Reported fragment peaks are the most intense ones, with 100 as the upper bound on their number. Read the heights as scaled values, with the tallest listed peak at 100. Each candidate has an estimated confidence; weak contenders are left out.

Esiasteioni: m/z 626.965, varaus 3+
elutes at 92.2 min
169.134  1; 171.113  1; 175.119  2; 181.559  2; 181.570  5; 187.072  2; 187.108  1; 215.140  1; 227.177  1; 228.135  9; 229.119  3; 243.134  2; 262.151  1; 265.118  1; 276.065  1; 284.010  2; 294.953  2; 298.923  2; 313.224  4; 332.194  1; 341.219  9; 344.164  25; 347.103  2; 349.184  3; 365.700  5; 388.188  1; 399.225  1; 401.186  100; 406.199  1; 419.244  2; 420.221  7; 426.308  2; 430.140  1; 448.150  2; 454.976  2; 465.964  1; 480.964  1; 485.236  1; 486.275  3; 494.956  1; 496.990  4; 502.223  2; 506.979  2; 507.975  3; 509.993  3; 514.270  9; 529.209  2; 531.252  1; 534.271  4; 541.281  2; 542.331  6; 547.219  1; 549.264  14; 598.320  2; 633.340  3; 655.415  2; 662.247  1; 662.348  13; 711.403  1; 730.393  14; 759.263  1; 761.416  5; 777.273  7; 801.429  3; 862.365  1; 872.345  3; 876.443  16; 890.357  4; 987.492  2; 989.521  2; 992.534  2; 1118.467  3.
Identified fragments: {"y8": 876.443, "y5": 549.264, "y6": 662.348, "b7": 777.273, "y4": 420.221, "y7": 761.416, "b8": 890.357, "b8-H2O": 872.345, "b10": 1118.467, "y3": 349.184, "b5-H2O": 529.209, "y9": 989.521, "b3": 347.103, "y1": 175.119, "b4": 448.150, "b6": 662.247, "b2": 276.065, "b4-H2O": 430.140, "y2": 262.151, "b5": 547.219, "b7-H2O": 759.263, "a8": 862.365, "y5-H2O": 531.252}
Sequences that fit:
  C[Carbamidomethyl]DATVDDLIDVLEASSR, secure, 99%
Cleavages seen: 15 of 16
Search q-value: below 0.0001
Source protein: Ribosome-interacting GTPase 1 (RBG1, P39729)
Organism: Saccharomyces cerevisiae
Stretches of unproven order: C1-D2

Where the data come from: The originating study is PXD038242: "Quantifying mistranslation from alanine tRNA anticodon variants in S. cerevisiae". organism=Saccharomyces cerevisiae. Sample details: material: cells; medium: medium lacking leucine and uracil. Digestion: trypsin. MS2 spectra: HCD, acquired on Orbitrap Eclipse.